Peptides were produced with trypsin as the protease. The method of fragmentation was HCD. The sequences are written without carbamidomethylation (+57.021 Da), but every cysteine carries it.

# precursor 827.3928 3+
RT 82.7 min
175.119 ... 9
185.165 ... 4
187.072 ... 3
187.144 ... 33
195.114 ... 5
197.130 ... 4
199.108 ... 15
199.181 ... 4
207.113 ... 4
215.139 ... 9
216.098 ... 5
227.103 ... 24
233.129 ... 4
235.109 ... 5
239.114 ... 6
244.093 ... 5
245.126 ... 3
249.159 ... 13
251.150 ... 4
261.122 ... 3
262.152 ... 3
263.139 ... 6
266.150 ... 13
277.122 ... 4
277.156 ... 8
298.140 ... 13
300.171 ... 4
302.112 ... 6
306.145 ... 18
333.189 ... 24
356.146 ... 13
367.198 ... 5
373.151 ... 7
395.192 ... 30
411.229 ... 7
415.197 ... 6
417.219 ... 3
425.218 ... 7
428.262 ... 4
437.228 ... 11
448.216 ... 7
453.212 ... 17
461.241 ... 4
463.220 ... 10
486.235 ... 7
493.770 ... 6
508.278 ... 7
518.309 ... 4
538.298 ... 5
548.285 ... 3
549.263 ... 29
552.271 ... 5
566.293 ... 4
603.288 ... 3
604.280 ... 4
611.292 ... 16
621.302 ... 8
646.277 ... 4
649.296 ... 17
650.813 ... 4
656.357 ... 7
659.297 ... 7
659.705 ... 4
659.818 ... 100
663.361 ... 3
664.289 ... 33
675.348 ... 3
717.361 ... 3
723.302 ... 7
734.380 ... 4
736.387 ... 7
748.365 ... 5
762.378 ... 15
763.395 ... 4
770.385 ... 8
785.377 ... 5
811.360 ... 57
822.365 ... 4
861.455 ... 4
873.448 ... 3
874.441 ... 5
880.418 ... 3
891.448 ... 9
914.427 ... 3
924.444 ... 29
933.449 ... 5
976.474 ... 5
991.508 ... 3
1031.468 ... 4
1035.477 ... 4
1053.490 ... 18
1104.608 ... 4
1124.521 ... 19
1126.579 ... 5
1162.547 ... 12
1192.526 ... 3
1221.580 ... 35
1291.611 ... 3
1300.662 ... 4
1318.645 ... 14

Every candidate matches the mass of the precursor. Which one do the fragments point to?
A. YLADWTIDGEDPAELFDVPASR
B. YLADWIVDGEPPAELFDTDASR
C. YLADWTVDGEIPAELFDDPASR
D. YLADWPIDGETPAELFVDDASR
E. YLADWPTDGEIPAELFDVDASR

Pick B, YLADWIVDGEPPAELFDTDASR.

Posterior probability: 99%
Peak assignments: 175.119 (y1) | 187.072 (internal AD) | 195.114 (internal PP) | 199.108 (internal EP-CO) | 216.098 (y4-NH3++) | 227.103 (internal EP) | 245.126 (y2-NH3) | 249.159 (a2) | 262.152 (y2) | 266.150 (internal PPA) | 277.156 (b2) | 298.140 (internal PAE) | 300.171 (internal WI) | 302.112 (internal DW) | 333.189 (y3) | 373.151 (internal ADW) | 395.192 (internal EPPA) | 415.197 (internal DWI) | 448.216 (y4) | 461.241 (internal AELF) | 463.220 (b4) | 486.235 (internal LADW) | 508.278 (internal PPAEL) | 549.263 (y5) | 611.292 (y11++) | 621.302 (a5) | 646.277 (y6-H2O) | 649.296 (b5) | 650.813 (y12-H2O++) | 659.818 (y12++) | 664.289 (y6) | 762.378 (b6) | 811.360 (y7) | 861.455 (b7) | 924.444 (y8) | 976.474 (b8) | 1035.477 (y9-H2O) | 1053.490 (y9) | 1124.521 (y10) | 1162.547 (b10) | 1221.580 (y11) | 1318.645 (y12)